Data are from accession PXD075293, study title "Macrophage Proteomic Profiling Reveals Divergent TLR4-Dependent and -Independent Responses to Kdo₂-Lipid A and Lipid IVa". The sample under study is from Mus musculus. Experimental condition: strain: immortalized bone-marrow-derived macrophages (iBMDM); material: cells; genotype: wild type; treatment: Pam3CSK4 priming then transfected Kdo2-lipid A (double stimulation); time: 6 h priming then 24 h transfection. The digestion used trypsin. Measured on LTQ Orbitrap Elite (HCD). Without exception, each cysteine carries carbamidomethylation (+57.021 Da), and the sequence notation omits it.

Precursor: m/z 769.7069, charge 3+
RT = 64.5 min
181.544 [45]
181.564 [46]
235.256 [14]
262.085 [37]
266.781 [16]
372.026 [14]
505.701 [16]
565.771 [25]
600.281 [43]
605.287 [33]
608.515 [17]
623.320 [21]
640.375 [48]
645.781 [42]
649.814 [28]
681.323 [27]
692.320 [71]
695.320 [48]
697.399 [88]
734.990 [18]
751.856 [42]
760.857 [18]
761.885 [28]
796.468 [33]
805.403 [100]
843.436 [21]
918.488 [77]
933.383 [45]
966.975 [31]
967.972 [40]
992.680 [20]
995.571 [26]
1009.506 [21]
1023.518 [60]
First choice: NM[+15.9949]IIDRENQCVIISGESGAGK
ID confidence: fairly confident
Modifications: oxidation on M2; Molecular formula: C93H159N29O35S2; Theoretical neutral mass: 2306.0995 Da; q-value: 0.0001; Source protein: Unconventional myosin-Ie (Myo1e, E9Q634); Protein positions: 98-118; Species: Mus musculus; Observed mass: 2306.099 Da; Order taken from the database: N1-M2, I4-Q9, G15-K21
Annotated peaks: y7 (605.287), y8 (692.320), y9 (805.403), y10 (918.488), y18^2 (966.975), y19^2 (1023.518), b2 (262.085), b9^2 (565.771), b10^2 (645.781), b11^2 (695.320), b12^2 (751.856)